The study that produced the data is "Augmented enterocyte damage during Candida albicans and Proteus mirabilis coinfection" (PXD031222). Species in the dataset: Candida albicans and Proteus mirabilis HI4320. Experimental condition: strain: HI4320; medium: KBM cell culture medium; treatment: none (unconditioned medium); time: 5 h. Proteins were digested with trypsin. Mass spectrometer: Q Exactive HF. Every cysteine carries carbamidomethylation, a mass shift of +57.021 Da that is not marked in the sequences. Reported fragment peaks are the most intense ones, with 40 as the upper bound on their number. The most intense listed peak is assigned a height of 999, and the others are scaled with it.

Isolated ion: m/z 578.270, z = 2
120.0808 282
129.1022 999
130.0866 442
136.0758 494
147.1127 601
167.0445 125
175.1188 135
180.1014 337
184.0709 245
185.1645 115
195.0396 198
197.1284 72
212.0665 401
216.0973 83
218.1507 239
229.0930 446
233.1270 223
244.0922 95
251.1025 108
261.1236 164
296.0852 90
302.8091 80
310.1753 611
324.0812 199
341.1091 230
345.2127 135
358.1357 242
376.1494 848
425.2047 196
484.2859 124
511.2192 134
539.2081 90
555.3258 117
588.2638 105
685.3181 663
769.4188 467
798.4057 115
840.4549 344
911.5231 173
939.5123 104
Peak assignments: {"147.11": "y1", "310.18": "y2", "425.20": "y3", "588.26": "y4", "685.32": "y5", "798.41": "y6", "229.09": "b2", "358.14": "b3", "129.10": "y1-H2O", "130.09": "y1-NH3", "212.07": "b2-NH3", "341.11": "b3-NH3", "216.10": "int NE-CO", "233.13": "int PY-CO", "244.09": "int NE", "261.12": "int PY", "376.15": "int PYD", "136.08": "imm Y"}
Assignment: NNELPYDYK (0.99)
Mods: none
Formula: C52H74N12O18
Calculated mass: 1154.5244 Da
Cleavages seen: 7 of 8
Source protein: O antigen biosynthesis protein (PMI3197, B4F153)
Protein positions: 170-178
Species: Proteus mirabilis
Neutral mass: 1154.525 Da
Probably mixed in: RVLDAVDAVAK (2+, m/z 578.84): y2 218.15, b4 484.29, b5 555.33, b7 769.42, b8 840.45